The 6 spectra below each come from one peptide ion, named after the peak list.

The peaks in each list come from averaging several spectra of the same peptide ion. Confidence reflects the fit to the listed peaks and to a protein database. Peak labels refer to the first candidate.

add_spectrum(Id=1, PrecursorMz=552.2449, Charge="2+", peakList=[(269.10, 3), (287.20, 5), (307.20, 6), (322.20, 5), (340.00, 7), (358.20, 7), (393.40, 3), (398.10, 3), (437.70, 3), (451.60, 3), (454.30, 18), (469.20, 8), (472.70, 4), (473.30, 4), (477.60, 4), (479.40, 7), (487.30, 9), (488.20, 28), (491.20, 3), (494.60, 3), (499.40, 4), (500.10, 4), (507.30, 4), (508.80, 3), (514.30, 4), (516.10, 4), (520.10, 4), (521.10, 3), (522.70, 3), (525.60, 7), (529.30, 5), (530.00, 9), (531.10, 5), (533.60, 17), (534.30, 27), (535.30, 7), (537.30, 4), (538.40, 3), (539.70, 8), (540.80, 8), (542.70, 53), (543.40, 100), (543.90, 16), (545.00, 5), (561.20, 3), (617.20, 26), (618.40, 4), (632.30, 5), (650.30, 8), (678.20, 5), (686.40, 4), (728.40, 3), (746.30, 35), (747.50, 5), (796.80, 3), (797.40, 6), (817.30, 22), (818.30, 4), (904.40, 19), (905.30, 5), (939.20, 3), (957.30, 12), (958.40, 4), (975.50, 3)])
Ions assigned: 543.40: parent-H2O²⁺, 746.30: y5, 488.20: y8²⁺, 617.20: y4, 817.30: y6, 904.40: y7, 454.30: y3, 957.30: b9, 487.30: b6, 650.30: b7, 469.20: b6-H2O, 358.20: b5, 797.40: b8, 307.20: y2, 905.30: y7 iso1, 632.30: b7-H2O, 287.20: b4, 818.30: y6 iso1, 269.10: b4-H2O, 975.50: y8, 728.40: y5-H2O
Peptide: GAASAEYFC[+57.0215]K
Posterior probability: 0.99
Mods: carbamidomethylation on C9 | Stretches of unproven order: G1-A2

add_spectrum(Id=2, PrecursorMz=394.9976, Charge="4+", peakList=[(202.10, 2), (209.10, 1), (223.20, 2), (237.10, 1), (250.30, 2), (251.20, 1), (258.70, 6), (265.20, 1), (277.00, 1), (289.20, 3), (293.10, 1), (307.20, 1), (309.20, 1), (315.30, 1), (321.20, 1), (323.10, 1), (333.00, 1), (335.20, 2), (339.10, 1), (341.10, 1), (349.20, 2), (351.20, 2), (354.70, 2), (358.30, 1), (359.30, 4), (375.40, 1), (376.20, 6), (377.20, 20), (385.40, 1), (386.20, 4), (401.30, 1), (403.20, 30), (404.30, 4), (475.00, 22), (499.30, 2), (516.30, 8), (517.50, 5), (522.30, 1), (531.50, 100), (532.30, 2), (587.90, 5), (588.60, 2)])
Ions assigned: 531.50: b9²⁺, 403.20: y3, 475.00: b8²⁺, 516.30: y4, 258.70: y4²⁺, 587.90: b10²⁺, 404.30: y3 iso1, 386.20: y3-NH3, 289.20: y2, 499.30: y4-NH3
Peptide: HKLPVLIFLLNNR
Posterior probability: 0.90
Mods: none | Stretches of unproven order: H1-F8, N12-R13

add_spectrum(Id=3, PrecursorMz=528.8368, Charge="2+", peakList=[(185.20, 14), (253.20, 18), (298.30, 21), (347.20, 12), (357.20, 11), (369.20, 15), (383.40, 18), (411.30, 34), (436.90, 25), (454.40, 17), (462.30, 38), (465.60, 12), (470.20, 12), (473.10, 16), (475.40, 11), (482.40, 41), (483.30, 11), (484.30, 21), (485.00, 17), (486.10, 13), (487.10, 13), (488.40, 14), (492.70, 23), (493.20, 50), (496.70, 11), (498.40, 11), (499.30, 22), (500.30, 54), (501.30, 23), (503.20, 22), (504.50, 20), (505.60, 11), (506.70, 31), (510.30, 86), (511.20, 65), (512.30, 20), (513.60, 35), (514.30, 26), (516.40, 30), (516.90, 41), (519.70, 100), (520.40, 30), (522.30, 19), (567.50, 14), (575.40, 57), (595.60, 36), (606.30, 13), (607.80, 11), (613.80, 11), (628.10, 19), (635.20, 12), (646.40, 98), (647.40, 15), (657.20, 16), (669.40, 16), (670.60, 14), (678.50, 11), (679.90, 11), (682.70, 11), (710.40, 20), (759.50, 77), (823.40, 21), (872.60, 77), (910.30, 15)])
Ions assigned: 519.70: parent-H2O²⁺, 646.40: y6, 872.60: y8, 759.50: y7, 575.40: y5, 482.40: b5, 462.30: y4, 595.60: b6, 411.30: b4, 436.90: y8²⁺, 298.30: b3, 710.40: b7, 383.40: a4, 454.40: a5, 647.40: y6 iso1, 567.50: a6, 185.20: b2, 347.20: y3, 483.30: b5 iso1
Peptide: ALLLALDLSK
Posterior probability: 0.99
Mods: none | Stretches of unproven order: A1-L2, L8-K10

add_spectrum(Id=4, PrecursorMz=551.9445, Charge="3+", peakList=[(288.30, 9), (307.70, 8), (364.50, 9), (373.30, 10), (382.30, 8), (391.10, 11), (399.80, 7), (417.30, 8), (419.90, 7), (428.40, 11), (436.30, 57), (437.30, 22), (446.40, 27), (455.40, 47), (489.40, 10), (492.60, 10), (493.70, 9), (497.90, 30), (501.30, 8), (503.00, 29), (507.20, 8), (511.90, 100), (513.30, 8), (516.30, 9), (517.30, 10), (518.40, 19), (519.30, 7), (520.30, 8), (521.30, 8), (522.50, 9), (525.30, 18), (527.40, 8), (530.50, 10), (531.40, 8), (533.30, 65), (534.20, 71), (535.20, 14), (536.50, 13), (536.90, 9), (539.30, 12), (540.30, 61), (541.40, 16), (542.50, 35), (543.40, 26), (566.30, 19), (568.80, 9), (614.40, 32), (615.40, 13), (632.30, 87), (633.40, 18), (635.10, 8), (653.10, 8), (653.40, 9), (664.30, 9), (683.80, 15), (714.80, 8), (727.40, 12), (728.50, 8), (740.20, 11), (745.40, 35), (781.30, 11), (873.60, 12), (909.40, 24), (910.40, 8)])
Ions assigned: 511.90: b9²⁺, 632.30: y5, 455.40: b8²⁺, 745.40: y6, 909.40: b8, 566.30: b5, 518.40: y4, 633.40: y5 iso1, 683.80: b12²⁺, 727.40: y6-H2O, 391.10: b7²⁺, 781.30: b7, 568.80: b10²⁺, 288.30: y2, 910.40: b8 iso1, 382.30: b7-H2O²⁺, 417.30: y3, 519.30: y4 iso1
Peptide: AHEEVSQQINTELR
Posterior probability: 0.99
Mods: none | Stretches of unproven order: A1-V5, S6-Q7, L13-R14

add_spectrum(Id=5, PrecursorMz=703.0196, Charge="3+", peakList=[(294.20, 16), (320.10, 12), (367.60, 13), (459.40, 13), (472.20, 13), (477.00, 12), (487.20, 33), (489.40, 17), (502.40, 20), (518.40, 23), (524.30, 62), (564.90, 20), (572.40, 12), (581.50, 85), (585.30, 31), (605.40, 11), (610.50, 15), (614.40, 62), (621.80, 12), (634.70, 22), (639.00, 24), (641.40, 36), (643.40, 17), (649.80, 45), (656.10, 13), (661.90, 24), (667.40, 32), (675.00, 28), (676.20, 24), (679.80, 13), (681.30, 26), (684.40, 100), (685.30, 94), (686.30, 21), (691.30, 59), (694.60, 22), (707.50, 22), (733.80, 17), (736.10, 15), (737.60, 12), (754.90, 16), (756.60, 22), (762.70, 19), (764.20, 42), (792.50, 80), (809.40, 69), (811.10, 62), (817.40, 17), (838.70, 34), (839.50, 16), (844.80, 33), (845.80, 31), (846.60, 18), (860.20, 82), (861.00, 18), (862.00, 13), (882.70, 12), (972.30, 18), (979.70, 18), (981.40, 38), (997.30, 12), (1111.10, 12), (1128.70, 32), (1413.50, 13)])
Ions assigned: 581.50: y5, 792.50: b15²⁺, 809.40: y7, 614.40: b11²⁺, 524.30: y4, 649.80: b12²⁺, 764.20: b14²⁺, 981.40: b18²⁺, 838.70: y15²⁺, 1128.70: b10, 707.50: b13²⁺, 694.60: y6, 564.90: b10²⁺, 979.70: y9, 972.30: b18-H2O²⁺, 294.20: y2, 605.40: b11-H2O²⁺
Peptide: ESSQELVELLVADLGDDFK
Posterior probability: 0.90
Mods: none | Stretches of unproven order: E1-Q4, E5-L10

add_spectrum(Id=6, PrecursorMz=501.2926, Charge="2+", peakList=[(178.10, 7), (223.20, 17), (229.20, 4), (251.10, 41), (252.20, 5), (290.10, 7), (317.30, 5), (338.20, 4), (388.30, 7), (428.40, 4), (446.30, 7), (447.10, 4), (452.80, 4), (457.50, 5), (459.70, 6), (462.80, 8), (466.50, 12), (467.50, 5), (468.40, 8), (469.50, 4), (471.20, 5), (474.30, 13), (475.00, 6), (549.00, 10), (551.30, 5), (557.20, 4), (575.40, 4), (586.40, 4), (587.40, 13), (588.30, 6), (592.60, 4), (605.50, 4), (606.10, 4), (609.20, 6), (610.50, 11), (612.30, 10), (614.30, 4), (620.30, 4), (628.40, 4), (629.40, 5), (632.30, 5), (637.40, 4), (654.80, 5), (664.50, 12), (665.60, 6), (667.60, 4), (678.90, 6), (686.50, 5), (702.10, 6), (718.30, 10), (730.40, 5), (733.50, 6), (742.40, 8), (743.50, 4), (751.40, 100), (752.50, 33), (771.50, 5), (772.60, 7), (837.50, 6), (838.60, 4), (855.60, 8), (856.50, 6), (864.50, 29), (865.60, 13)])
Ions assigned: 751.40: y7, 752.50: y7 iso1, 864.50: y8, 223.20: a2, 865.60: y8 iso1, 664.50: y6, 855.60: b8, 742.40: b7, 388.30: y4, 665.60: y6 iso1, 837.50: b8-H2O, 733.50: y7-H2O, 317.30: y3, 338.20: b3, 743.50: b7 iso1, 614.30: b5, 838.60: b8-H2O iso1
Peptide: HLSYLAGLK
Posterior probability: 0.99
Mods: none | Stretches of unproven order: Y4-L5

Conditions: Sample species: Schizosaccharomyces pombe. Precursors were fragmented using CID. MS2 resolution: low (0.5 m/z tolerance).